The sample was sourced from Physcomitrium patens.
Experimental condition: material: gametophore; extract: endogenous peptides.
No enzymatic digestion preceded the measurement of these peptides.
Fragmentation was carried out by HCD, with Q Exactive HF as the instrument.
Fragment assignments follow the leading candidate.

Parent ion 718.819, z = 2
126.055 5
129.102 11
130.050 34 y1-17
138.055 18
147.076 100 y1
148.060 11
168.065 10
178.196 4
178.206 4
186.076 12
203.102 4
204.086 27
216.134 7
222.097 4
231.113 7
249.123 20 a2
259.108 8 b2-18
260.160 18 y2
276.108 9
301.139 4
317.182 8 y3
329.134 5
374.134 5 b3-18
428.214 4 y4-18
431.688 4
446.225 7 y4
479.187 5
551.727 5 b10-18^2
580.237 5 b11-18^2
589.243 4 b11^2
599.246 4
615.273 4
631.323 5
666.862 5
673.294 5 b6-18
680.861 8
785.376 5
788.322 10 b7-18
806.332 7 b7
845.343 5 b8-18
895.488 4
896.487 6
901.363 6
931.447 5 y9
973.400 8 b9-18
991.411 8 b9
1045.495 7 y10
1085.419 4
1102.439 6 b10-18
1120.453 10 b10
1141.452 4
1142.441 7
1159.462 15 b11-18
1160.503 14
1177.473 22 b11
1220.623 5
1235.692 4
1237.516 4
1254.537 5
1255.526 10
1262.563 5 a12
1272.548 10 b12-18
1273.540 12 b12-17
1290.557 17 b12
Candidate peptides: {"EFDNKGDGQEGLQ": "99%"}
Chemical formula: C59H89N17O25
Bonds covered: 7 of 12
Precursor neutral mass: 1435.623 Da
Order not shown by the fragments: E1-D3, K5-D7, G8-Q9